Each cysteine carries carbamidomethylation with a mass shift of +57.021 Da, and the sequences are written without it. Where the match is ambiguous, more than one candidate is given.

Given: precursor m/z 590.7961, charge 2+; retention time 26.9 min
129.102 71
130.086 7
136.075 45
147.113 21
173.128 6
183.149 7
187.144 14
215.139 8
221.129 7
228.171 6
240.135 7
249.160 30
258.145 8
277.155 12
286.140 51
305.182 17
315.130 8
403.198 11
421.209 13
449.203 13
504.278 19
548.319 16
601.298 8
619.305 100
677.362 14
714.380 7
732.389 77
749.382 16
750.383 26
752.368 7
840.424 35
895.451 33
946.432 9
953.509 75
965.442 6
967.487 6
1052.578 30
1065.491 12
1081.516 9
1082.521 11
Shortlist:
  GDLYIDAQTGK (99%)
Chemical formula: C51H81N13O19 | Monoisotopic mass: 1179.5772 Da | Share of listed intensity explained: 61% | Cleavages seen: 6 of 10 | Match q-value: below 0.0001 | Protein's organism: Flavobacterium johnsoniae | Observed mass: 1179.578 Da | Stretches of unproven order: G1-L3, A7-Q8, T9-G10
Fragment ions: 619.305 (y6), 732.389 (y7), 129.102 (y1-18), 286.140 (b3), 136.075 (Y immonium), 895.451 (y8), 249.160 (LY-28 internal), 147.113 (y1), 504.278 (y5), 305.182 (y3), 449.203 (b4), 421.209 (a4), 277.155 (LY internal), 601.298 (y6-18), 258.145 (a3), 315.130 (DAQ internal), 714.380 (y7-18), 130.086 (y1-17)

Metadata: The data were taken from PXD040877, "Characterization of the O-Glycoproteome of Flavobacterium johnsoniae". The sample under study is from Flavobacterium johnsoniae UW101. Experimental condition: strain: UW101; extract: SDS-PAGE gel bands, trypsin digest. The protein sample was treated with trypsin for digestion. For these measurements the instrument was Orbitrap Fusion Lumos.